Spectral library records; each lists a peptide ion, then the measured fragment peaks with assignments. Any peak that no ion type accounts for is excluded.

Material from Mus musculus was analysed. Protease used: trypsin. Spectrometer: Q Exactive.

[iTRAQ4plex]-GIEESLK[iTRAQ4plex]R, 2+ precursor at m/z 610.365
112.087 9 R-NH3 immonium
145.108 73 intact tag
158.092 15 y1-NH3
174.134 15 a1
175.119 100 y1
202.130 46 b1
287.220 27 a2
315.215 38 b2
416.261 18 a3
444.257 28 b3
523.312 11 b7^2+
573.299 19 b4
601.364 20 p-H2O^2+
601.856 29 p-NH3^2+
647.433 29 y4
660.333 10 b5
776.475 34 y5
905.518 39 y6
1018.602 24 y7
Match confidence: 0.99

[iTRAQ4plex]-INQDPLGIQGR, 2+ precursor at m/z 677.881
112.087 1 R-NH3 immonium
145.108 17 intact tag
158.092 3 y1-NH3
175.119 12 y1
183.149 1 int(PL-CO)
211.144 1 int(PL)
230.198 5 a1
232.140 3 y2
258.193 7 b1
268.166 4 int(PLG)
299.171 1 int(GIQ)
343.172 3 y3-NH3
358.135 1 int(NQD)
360.199 4 y3
372.236 4 b2
381.250 2 int(PLGI)
472.300 3 a3
473.282 1 y4
500.295 5 b3
509.308 2 int(PLGIQ)
513.277 1 y5-NH3
530.305 6 y5
598.296 3 b4-NH3
615.322 25 b4
643.390 2 y6
669.369 2 p-NH3^2+
712.375 1 b5
723.416 7 y7-NH3
740.442 100 y7
825.460 1 b6
838.443 1 y8-NH3
855.469 5 y8
865.455 1 b7-NH3
882.482 3 b7
966.502 2 y9-NH3
983.528 3 y9
1080.545 3 y10-NH3
1097.570 16 y10
Match confidence: 0.99

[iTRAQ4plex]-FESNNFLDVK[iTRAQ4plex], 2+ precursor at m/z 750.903
120.081 12 F immonium
145.108 42 intact tag
264.182 10 a1
291.215 90 y1
292.177 18 b1
390.283 100 y2
393.225 6 a2
421.220 13 b2
480.256 5 a3
490.238 5 b3-H2O
505.311 21 y3
508.253 7 b3
604.284 7 b4-H2O
618.393 12 y4
622.294 13 b4
708.343 5 a5
719.310 5 b5-NH3
736.338 21 b5
742.386 5 p-NH3^2+
765.466 8 y5
855.405 6 a6
879.505 5 y6
883.407 14 b6
1080.576 9 y8
1094.492 7 b8-NH3
1111.518 15 b8
1209.619 6 y9
Match confidence: 0.99

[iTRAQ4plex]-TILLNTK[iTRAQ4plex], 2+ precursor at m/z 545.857
145.108 65 intact tag
199.181 8 int(IL-CO)
218.161 33 a1
227.175 10 int(IL)
246.156 100 b1
274.187 8 y1-NH3
291.215 93 y1
331.246 14 a2
359.241 67 b2
374.252 8 y2-H2O
392.263 66 y2
444.330 20 a3
472.325 66 b3
489.279 16 y3-NH3
506.306 89 y3
536.851 9 p-H2O^2+
537.346 8 p-NH3^2+
585.410 18 b4
619.390 91 y4
699.452 7 b5
732.475 70 y5
845.558 36 y6
Match confidence: 0.99